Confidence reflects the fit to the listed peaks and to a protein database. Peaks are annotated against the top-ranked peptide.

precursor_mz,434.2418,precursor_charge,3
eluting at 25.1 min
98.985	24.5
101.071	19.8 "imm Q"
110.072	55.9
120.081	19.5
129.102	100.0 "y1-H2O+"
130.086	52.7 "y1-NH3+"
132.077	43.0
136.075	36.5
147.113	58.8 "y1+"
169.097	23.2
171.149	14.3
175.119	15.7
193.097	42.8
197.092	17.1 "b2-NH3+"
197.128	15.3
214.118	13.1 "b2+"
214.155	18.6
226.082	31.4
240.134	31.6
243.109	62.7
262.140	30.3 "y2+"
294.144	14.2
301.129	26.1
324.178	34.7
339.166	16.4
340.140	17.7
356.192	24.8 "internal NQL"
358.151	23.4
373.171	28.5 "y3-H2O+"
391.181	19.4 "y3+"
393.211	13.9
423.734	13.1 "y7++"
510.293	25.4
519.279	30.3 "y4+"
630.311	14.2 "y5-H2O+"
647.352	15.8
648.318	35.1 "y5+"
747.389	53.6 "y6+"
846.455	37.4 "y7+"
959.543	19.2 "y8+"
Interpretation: VNQLVVEKEDK
Posterior probability: 99%
PTMs: none
Elemental formula: C56H97N15O20
Monoisotopic mass: 1299.7034 Da
Error: +0.1 ppm
Backbone bonds with an ion: 9 of 10
Observed mass: 1299.704 Da
Order taken from the database: V1-N2

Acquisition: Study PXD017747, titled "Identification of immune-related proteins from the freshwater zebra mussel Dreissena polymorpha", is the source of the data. The sample derives from Dreissena polymorpha. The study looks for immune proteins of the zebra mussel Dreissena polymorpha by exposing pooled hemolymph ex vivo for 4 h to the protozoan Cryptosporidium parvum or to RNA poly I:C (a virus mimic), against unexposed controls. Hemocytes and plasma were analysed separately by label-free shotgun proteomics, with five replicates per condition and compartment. Proteins were digested with trypsin. What were the spectra measured on? Q Exactive HF.